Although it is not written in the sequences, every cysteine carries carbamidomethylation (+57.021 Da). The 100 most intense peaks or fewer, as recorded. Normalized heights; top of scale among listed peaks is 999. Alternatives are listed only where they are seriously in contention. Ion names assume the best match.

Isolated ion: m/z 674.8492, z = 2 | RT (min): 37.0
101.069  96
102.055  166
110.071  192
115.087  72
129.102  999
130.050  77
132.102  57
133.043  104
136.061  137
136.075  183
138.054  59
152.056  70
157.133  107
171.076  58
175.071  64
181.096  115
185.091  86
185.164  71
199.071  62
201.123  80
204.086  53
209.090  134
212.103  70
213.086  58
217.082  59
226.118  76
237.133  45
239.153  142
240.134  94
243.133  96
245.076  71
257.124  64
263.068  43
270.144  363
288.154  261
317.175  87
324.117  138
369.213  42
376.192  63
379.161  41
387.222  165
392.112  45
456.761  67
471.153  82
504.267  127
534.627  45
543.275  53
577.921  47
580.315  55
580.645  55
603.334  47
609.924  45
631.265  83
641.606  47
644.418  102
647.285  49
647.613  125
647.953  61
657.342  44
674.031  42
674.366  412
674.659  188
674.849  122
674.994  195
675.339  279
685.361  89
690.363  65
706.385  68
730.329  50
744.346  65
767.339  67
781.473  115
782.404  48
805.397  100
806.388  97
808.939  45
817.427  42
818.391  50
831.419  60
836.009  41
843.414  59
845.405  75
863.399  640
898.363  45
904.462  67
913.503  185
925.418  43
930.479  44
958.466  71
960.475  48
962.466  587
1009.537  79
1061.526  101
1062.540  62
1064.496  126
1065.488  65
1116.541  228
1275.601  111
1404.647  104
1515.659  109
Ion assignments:
863.399 y7
962.466 y8 +V
1061.526 y9 +V
175.071 b2 +SS
288.154 b3 +L
387.222 b4 +V
1116.541 b10
102.055 y1-H2O
270.144 b3-H2O
369.213 b4-H2O
674.849 parent^2
101.069 imm Q
133.043 imm C(cam)
Ranked matches:
#1 SSLVVGQRCEIT 99%
Modifications: only the fixed ones
Theoretical neutral mass: 1347.6816 Da
Intensity explained: 26%
Bonds covered: 5 of 11
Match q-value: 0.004
Taxon: Mus musculus
Residues whose order the peaks leave open: G6-E10, I11-T12

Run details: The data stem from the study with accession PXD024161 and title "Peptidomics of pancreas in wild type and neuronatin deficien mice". Sample organism: Mus musculus. The sample: material: pancreas; extract: peptides, guanidine HCl extraction and solid phase extraction, reduced and alkylated. Prep note: protease digestion skipped. Instrument | Q Exactive.